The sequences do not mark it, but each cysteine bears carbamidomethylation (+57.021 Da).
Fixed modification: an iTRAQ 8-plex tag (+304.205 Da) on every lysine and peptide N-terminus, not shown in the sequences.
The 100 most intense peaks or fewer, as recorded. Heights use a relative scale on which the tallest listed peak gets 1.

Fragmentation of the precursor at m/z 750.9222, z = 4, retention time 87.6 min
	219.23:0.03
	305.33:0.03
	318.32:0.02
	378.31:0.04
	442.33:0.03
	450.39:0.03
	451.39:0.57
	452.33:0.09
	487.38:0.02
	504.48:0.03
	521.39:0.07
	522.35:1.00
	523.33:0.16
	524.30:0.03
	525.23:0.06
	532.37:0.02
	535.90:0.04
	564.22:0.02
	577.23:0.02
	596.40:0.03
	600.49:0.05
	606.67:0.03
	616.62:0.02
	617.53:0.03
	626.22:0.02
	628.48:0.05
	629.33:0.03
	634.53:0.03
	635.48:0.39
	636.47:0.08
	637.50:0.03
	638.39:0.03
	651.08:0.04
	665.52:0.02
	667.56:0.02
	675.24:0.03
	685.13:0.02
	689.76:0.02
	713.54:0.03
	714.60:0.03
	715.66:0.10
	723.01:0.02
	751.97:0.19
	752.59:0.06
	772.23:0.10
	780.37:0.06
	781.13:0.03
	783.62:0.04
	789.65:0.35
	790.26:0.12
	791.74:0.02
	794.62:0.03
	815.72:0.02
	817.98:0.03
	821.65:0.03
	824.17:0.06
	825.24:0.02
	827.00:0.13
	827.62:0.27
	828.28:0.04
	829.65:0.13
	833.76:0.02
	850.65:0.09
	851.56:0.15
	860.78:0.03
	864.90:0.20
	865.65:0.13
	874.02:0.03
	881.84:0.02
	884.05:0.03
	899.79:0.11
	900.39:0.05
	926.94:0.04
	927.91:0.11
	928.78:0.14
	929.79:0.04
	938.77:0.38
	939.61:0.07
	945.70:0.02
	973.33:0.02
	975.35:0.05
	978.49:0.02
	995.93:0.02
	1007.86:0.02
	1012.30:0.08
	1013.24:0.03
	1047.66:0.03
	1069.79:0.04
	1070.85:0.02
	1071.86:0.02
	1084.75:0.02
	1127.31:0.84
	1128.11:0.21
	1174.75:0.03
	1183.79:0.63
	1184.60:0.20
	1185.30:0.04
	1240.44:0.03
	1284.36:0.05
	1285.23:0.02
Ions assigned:
451.39: y1 +K
522.35: y2 +A
635.48: y3 +L
978.49: y6 +DDL
525.23: b2 +GY
638.39: b3 +I
715.66: b7 2+
772.23: b8 2+ +L
829.65: b9 2+ +D
864.90: b10 2+ +A
938.77: b11 2+ +F
1127.31: b14 2+ +FDD
1183.79: b15 2+ +L
452.33: y1 isotope
523.33: y2 isotope
636.47: y3 isotope
Top hit: GYIKETELDAFFDDLLAK 99%
Theoretical neutral mass: 2999.6624 Da; Intensity explained: 51%; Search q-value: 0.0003; Measured neutral mass: 2999.660 Da

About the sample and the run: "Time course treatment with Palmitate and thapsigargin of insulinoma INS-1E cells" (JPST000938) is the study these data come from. Organism of origin: Rattus rattus. Sample details: material: INS-1E insulinoma cells; strain: INS-1E. Peptides were generated by digestion with trypsin. Data were collected with CID fragmentation on LTQ Orbitrap Velos. Fragments were measured at unit resolution, so match them within 0.5 m/z.